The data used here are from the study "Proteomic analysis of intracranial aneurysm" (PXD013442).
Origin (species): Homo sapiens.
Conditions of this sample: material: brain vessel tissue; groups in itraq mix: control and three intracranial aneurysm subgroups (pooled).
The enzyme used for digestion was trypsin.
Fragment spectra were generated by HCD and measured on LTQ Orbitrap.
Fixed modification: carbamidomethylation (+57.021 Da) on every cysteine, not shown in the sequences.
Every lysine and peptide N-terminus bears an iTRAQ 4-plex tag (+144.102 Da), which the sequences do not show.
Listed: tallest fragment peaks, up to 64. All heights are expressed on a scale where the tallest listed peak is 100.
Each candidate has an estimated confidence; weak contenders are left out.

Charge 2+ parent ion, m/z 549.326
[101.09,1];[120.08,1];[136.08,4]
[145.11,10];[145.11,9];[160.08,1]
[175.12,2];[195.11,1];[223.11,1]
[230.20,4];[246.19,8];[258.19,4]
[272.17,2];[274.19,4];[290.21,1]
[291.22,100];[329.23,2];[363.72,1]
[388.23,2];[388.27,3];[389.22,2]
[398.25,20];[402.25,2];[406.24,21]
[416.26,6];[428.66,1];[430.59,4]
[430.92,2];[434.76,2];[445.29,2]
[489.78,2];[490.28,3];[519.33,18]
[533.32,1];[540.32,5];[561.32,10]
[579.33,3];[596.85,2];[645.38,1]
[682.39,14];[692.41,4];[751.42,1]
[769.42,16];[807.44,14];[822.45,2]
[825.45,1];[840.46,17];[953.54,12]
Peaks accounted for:
291.22  y1
406.24  y2
398.25  b3-18
519.33  y3
840.46  y6
769.42  y5
682.39  y4
807.44  b6
561.32  b4-18
416.26  b3
540.32  parent-18(2+)
136.08  Imm-Y
258.19  b1
274.19  y1-17
692.41  b5
230.20  a1
388.27  a3
579.33  b4
329.23  b2
389.22  y2-17
822.45  y6-18
388.23  y2-18
751.42  y5-18
Proposed peptides:
  LASYLDK (99%)
Formula: C45[13C]6H84N10[15N]2O14; Calculated mass: 1096.6372 Da; Matched intensity: 79%; Backbone bonds with an ion: 6 of 6; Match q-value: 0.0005